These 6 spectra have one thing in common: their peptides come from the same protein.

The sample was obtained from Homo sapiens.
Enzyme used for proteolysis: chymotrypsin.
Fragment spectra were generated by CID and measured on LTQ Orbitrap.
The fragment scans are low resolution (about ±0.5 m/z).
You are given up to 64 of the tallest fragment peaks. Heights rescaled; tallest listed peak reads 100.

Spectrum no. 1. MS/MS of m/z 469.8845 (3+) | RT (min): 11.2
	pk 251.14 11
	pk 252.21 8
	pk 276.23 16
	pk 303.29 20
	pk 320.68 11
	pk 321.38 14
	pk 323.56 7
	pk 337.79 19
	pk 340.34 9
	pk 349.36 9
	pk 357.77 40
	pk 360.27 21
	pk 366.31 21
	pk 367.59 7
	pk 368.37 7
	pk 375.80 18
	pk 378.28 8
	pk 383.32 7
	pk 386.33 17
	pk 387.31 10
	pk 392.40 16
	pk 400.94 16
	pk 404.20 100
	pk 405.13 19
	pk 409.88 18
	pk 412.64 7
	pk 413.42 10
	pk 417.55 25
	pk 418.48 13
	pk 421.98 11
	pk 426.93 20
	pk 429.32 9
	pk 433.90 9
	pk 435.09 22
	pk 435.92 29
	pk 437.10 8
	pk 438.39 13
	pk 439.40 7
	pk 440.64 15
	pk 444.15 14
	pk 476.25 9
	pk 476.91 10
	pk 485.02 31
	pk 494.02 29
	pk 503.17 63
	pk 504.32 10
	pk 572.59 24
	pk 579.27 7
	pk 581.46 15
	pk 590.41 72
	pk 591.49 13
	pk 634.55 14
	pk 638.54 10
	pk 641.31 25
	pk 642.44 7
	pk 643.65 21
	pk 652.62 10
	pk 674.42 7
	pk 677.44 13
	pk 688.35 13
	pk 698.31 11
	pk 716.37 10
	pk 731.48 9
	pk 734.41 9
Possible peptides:
#1 NNRC(cam)EGSSVQTR | very high
Peak identities:
mz,ion
404.20,y3
590.41,y5 or y10²⁺
503.17,y4
366.31,b6²⁺
405.13,y3 13C
337.79,b5²⁺
409.88,b7²⁺
276.23,y2
677.44,y6
504.32,y4 13C
734.41,y7
674.42,b5
367.59,y7²⁺

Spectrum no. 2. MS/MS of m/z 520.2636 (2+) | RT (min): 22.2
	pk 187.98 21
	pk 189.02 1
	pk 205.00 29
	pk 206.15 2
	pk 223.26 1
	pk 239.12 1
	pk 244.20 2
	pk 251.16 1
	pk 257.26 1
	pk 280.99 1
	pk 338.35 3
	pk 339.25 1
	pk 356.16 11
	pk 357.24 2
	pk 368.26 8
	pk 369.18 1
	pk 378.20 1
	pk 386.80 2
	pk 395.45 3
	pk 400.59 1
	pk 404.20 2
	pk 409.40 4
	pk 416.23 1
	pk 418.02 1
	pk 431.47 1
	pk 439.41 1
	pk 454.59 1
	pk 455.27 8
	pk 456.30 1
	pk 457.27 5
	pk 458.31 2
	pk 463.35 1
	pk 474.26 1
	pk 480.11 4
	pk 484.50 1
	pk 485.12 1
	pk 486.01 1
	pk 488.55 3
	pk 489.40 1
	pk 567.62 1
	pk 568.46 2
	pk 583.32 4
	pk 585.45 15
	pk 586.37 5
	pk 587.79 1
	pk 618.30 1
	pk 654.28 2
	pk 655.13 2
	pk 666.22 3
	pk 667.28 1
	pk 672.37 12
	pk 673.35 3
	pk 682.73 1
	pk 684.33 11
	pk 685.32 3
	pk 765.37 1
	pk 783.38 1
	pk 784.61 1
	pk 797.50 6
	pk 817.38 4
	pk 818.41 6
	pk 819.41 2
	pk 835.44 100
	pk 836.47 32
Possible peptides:
#1 KQVTQSYW | very high
Peak identities:
mz,ion
835.44,b7
836.47,b7 13C
205.00,y1
585.45,b5
672.37,b6
684.33,y5
356.16,b3
368.26,y2
455.27,y3
818.41,b7-NH3
586.37,b5 13C
457.27,b4
817.38,b7-H2O
583.32,y4
673.35,b6 13C
685.32,y5 13C
338.35,b3-H2O
666.22,y5-H2O
654.28,b6-H2O
357.24,b3 13C
458.31,b4 13C
819.41,b7-NH3 13C
369.18,y2 13C
456.30,y3 13C

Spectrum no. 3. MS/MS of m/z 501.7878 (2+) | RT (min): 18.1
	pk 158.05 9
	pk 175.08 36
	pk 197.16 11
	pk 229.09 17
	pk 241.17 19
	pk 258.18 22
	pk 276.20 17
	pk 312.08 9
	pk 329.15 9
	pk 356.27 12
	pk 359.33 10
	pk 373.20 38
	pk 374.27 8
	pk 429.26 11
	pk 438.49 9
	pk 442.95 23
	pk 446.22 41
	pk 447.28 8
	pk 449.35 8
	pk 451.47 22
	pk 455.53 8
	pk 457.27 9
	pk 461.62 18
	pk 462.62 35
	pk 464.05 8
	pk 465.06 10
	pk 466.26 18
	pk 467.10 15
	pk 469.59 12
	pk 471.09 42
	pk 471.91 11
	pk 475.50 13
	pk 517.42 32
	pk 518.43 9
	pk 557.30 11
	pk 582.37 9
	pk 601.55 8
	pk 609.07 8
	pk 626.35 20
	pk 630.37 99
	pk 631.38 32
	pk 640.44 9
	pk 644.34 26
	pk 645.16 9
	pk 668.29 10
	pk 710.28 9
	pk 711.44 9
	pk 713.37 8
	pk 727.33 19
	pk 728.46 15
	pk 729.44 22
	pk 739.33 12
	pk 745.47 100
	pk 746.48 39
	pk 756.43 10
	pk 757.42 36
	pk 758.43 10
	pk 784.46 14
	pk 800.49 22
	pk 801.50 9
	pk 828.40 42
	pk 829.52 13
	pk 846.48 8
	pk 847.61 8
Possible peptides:
#1 TRDLASIAR | very high
Peak identities:
mz,ion
745.47,y7
630.37,y6
828.40,b8
446.22,y4
746.48,y7 13C
373.20,b3
175.08,y1
757.42,b7
631.38,y6 13C
517.42,y5
644.34,b6
451.47,y8²⁺
800.49,a8
729.44,a7
258.18,b2
626.35,b6-H2O
241.17,b2-NH3
229.09,y2-NH3
829.52,b8 13C
739.33,b7-H2O
557.30,b5
429.26,y4-NH3
359.33,y3
758.43,b7 13C
645.16,b6 13C
518.43,y5 13C
158.05,y1-NH3
447.28,y4 13C
374.27,b3 13C

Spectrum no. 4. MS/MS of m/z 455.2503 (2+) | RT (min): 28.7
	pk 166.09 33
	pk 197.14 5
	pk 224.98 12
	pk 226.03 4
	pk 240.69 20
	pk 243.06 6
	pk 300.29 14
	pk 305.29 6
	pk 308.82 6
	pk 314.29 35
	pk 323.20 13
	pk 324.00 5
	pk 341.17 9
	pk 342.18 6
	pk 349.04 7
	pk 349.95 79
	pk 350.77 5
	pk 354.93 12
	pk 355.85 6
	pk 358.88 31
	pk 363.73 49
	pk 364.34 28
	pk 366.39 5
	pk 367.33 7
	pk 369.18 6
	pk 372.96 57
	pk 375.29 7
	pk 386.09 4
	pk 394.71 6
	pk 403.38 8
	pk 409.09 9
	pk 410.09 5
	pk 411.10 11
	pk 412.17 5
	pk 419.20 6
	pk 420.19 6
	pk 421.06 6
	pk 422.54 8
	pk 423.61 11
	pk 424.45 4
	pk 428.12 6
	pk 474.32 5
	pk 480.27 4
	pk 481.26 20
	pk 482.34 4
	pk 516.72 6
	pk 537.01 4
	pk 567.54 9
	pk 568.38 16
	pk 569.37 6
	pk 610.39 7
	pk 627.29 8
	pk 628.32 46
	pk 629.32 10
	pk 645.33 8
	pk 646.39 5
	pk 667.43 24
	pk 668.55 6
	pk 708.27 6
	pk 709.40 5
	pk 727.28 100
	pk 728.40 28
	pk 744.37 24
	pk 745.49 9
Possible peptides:
#1 QNVRFVF | very high
Peak identities:
mz,ion
372.96,b6²⁺
628.32,b5-NH3
314.29,a3
166.09,y1
744.37,b6
667.43,y5
481.26,b4-NH3
568.38,y4
323.20,b5²⁺
224.98,b2-H2O
629.32,b5-NH3 13C
745.49,b6 13C
645.33,b5
627.29,b5-H2O
569.37,y4 13C
243.06,b2
668.55,y5 13C
480.27,b4-H2O
482.34,b4-NH3 13C

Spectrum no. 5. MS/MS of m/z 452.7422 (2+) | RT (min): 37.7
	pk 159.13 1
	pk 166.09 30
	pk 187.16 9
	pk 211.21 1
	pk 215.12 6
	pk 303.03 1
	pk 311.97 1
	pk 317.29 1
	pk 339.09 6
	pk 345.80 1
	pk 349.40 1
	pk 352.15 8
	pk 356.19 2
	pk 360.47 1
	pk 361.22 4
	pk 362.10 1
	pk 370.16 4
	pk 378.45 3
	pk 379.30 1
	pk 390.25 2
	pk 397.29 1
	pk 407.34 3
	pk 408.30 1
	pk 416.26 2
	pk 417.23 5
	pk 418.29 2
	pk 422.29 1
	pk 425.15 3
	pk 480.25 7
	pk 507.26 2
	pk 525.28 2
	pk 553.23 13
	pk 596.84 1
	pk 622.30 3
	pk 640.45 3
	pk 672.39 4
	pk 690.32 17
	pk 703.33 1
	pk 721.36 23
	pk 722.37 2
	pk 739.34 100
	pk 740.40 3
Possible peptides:
#1 DVPIQSVF | very high
Peak identities:
mz,ion
739.34,b7
166.09,y1
721.36,b7-H2O
690.32,y6
553.23,b5
187.16,a2
352.15,y3
480.25,y4
215.12,b2
672.39,y6-H2O
740.40,b7 13C
407.34,b4-H2O
425.15,b4
622.30,b6-H2O
525.28,a5

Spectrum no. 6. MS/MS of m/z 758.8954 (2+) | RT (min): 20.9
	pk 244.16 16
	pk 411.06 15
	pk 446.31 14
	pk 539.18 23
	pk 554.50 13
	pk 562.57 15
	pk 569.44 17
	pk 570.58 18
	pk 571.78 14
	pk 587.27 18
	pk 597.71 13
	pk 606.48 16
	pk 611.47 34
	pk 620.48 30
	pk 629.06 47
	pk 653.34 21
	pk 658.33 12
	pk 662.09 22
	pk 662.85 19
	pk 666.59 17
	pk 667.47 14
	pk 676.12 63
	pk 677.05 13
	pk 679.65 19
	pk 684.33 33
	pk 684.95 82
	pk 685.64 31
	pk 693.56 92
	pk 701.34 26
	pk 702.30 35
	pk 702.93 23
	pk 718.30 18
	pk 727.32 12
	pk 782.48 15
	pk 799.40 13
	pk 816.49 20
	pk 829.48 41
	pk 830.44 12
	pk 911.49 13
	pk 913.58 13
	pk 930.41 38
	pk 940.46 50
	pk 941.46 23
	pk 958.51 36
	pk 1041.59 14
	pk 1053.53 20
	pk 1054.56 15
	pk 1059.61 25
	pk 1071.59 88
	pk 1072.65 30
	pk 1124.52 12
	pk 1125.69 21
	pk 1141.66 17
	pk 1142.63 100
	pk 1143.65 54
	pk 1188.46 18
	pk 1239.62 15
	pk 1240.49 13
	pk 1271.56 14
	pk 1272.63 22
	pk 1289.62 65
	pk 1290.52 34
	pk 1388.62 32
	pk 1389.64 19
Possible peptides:
#1 KVTEENKELANEL | very high
Peak identities:
mz,ion
1142.63,b10
693.56,b12²⁺
1071.59,b9
1289.62,y11
1143.65,b10 13C
940.46,b8-H2O
629.06,b11²⁺
829.48,b7
930.41,y8
958.51,b8
1290.52,y11 13C
684.33,b6-NH3 or b12-H2O²⁺
1388.62,y12
1072.65,b9 13C
701.34,b6
1059.61,y9
1272.63,y11-NH3
1125.69,b10-NH3
816.49,y7
1053.53,b9-H2O
1389.64,y12 13C
587.27,b5
1188.46,y10
569.44,b5-H2O
244.16,y2-NH3
1239.62,b11-NH3
446.31,y4
1041.59,y9-H2O
1240.49,b11-NH3 13C
799.40,y7-NH3
830.44,b7 13C
1124.52,b10-H2O

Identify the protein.
Thrombospondin-1 (THBS1, P07996).

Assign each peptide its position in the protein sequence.
DVPIQSVF (180-187), TRDLASIAR (188-196), QNVRFVF (213-219), KVTEENKELANEL (300-312), NNRCEGSSVQTR (410-421), KQVTQSYW (1041-1048).

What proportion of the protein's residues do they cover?
5%, that is 57 of 1170 residues.